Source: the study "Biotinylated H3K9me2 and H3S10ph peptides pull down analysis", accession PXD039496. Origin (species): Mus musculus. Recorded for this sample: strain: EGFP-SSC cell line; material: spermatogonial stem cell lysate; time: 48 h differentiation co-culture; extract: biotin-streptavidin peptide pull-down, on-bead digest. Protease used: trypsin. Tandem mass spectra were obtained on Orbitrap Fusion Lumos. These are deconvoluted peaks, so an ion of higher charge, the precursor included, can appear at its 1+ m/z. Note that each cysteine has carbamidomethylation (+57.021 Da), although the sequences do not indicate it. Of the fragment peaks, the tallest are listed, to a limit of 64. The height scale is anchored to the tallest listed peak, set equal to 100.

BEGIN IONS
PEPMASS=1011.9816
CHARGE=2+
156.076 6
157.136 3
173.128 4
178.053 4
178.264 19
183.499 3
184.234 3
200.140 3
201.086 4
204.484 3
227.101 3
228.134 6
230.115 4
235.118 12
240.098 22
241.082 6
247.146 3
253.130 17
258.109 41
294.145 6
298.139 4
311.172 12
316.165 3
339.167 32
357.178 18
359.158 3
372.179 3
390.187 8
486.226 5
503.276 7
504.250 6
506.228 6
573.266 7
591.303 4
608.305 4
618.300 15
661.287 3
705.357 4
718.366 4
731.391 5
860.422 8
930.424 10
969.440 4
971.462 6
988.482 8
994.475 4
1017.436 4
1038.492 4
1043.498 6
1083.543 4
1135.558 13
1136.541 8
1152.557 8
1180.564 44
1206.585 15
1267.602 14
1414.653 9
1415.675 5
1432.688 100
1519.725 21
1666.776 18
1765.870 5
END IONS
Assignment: EQVFSPEAFQELDLHPH (prob. 0.99)
PTMs: none
Theoretical neutral mass: 2021.9483 Da
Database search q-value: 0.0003
Protein: ATP-dependent DNA helicase DDX31 (Ddx31, Q6NZQ2)
Specificity: one end was not made by the enzyme
Explained peaks: 156.076 y1, 253.130 y2, 390.187 y3, 503.276 y4, 618.300 y5, 731.391 y6, 860.422 y7, 988.482 y8, 1135.558 y9, 1206.585 y10, 1432.688 y12, 1519.725 y13, 1666.776 y14, 1765.870 y15, 258.109 b2, 357.178 b3, 504.250 b4, 235.118 y2-H2O, 372.179 y3-H2O, 971.462 y8-NH3, 1414.653 y12-H2O, 1415.675 y12-NH3, 240.098 b2-H2O, 241.082 b2-NH3, 339.167 b3-H2O, 486.226 b4-H2O, 573.266 b5-H2O, 230.115 a2, 200.140 internal QV-CO, 201.086 internal EA, 227.101 internal PE, 228.134 internal QV, 247.146 internal VF, 298.139 internal PEA